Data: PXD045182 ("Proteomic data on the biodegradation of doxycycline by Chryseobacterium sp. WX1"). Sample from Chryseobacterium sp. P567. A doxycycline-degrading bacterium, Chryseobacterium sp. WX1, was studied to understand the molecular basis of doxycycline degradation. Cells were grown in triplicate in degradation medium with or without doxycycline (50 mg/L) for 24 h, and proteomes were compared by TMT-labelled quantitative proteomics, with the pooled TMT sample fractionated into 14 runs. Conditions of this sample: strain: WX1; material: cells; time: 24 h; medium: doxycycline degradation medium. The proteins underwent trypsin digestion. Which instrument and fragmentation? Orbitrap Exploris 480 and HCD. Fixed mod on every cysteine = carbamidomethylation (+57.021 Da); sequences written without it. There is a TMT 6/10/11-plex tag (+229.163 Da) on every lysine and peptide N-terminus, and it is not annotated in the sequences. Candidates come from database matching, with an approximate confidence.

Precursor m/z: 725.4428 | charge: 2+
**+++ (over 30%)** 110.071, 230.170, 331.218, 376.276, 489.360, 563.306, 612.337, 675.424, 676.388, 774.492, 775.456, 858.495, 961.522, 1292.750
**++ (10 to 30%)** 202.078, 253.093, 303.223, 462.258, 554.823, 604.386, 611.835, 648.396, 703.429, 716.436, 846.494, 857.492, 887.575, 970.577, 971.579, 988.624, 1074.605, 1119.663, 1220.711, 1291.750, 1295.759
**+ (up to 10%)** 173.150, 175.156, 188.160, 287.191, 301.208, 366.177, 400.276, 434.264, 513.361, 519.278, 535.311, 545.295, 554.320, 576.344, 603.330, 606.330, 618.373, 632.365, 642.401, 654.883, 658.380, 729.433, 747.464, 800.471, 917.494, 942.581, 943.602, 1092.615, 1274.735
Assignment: TMTIVADLK
How sure: 0.99
Other contenders: none close
Mods: only the fixed ones
Molecular formula: C59[13C]8H118N12[15N]2O18S
Precursor error: +2.2 ppm
Share of listed intensity explained: 58%
Bond coverage: 8 of 8
Protein match: Protein translocase subunit SecA (secA, A0A1Z3W5Y9)
Peak labels: 489.360: y2+, 961.522: b7+, 230.170: whole tag, 676.388: b4+, 563.306: b3+, 774.492: y5+, 775.456: b5+, 675.424: y4+, 376.276: y1+, 331.218: b1+, 462.258: b2+, 604.386: y3+, 988.624: y7+, 716.436: prec-H2O++, 846.494: b6+, 1119.663: y8+, 887.575: y6+, 1074.605: b8+, 303.223: a1+, 648.396: a4+, 434.264: a2+, 658.380: b4-H2O+, 535.311: a3+, 545.295: b3-H2O+, 747.464: a5+